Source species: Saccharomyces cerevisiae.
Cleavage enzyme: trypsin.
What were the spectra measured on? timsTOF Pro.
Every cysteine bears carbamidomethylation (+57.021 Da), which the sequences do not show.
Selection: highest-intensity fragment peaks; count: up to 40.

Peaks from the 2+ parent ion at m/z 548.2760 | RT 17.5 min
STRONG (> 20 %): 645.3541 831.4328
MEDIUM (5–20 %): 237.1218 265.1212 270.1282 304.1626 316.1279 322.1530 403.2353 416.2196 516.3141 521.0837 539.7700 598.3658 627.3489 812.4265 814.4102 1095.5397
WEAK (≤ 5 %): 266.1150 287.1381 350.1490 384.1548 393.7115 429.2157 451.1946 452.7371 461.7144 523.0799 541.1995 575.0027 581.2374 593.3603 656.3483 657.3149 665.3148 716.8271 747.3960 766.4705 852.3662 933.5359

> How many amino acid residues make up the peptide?
Its length is 8 residues.

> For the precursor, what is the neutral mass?
Take the m/z, subtract 1.00728, multiply what remains by 2, and you get 1094.537 Da.

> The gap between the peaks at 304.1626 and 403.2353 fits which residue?
A gap of 99.0727 fits valine (V), residue mass 99.0684.

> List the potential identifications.
TYWELVER
Confidence: 0.99

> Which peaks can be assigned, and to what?
237.1218 = a2, 265.1212 = b2, 287.1381 = y2-NH3, 304.1626 = y2, 316.1279 = int. WE, 322.1530 = int. YW-CO, 350.1490 = int. YW, 403.2353 = y3, 416.2196 = y6 2+, 429.2157 = int. WEL, 451.1946 = b3, 516.3141 = y4, 539.7700 = p-NH3 2+, 627.3489 = y5-H2O, 645.3541 = y5, 814.4102 = y6-NH3, 831.4328 = y6, 1095.5397 = p

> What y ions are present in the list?
y2, y3, y4, y5 and y6.

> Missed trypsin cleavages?
None present.

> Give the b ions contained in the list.
b2 and b3.

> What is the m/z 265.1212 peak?
The ion b2 accounts for m/z 265.1212: the first 2 residues (TY), charge 1+.